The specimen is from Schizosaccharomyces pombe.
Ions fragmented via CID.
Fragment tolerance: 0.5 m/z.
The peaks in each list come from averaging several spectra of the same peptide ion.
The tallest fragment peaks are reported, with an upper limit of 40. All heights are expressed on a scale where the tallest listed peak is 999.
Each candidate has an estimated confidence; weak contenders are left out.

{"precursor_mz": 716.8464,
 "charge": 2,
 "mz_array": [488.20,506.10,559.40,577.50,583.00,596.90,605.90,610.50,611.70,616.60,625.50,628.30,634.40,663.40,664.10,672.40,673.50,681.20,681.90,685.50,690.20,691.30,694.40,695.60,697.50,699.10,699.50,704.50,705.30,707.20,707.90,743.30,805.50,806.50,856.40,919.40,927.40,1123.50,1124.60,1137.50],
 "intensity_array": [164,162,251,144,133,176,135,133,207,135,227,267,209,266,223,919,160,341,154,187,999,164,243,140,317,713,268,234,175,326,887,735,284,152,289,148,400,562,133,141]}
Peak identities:
628.30  y6
743.30  y7
856.40  y8
927.40  y9
1137.50  y11
805.50  b8
919.40  b9
1123.50  b11
605.90  b12++
488.20  b5-H2O
672.40  b7-H2O
707.90  precursor-H2O++
673.50  b7-H2O isotope
806.50  b8 isotope
1124.60  b11 isotope
Putative IDs:
1. GHTPLAIDNGFSGF 99%
PTMs: none
Molecular formula: C65H93N17O20
Calculated mass: 1431.6783 Da
Matched intensity: 45%
From protein: ATP-dependent 6-phosphofructokinase (pfk1, O42938)
Protein positions: 613-626
Species: Schizosaccharomyces pombe
Order taken from the database: G1-T3, P4-L5, G10-F11, G13-F14